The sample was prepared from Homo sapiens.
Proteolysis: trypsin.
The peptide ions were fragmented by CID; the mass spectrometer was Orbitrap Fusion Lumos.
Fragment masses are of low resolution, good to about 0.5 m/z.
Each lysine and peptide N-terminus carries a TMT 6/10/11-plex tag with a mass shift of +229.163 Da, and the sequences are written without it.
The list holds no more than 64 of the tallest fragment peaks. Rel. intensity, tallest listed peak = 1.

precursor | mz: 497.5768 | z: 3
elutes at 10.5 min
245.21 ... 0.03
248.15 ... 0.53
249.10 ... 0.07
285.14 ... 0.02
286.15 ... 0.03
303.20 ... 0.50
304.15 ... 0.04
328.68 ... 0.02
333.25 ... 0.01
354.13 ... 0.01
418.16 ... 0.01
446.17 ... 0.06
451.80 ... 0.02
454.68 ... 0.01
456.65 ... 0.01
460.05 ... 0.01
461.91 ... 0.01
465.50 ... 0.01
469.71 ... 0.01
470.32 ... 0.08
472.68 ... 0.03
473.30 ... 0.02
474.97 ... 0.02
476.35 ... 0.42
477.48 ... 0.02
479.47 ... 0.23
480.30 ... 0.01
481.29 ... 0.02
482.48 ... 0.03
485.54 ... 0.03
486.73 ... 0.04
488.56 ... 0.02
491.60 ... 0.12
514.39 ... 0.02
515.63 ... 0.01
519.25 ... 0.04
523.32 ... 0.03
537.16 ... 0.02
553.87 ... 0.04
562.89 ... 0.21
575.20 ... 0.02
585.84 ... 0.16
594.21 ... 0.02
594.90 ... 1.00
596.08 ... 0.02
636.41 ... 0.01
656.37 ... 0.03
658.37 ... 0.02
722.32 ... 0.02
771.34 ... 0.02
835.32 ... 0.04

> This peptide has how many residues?
Number of residues: 10.

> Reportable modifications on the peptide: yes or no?
Yes - oxidation on M4.

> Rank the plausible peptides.
TDEM[+15.9949]LHTDQR 99%

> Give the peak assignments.
285.14 y2-18
286.15 y2-17
303.20 y2
446.17 b2
486.73 b6(2+)
491.60 prec-18(3+)
519.25 y4
523.32 y8(2+)
537.16 b7(2+)
575.20 b3
585.84 b8-18(2+)
594.90 b8(2+)
656.37 y5
835.32 b5

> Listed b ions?
b2, b3, b5, b6, b7 and b8.

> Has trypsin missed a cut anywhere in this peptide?
Zero missed sites.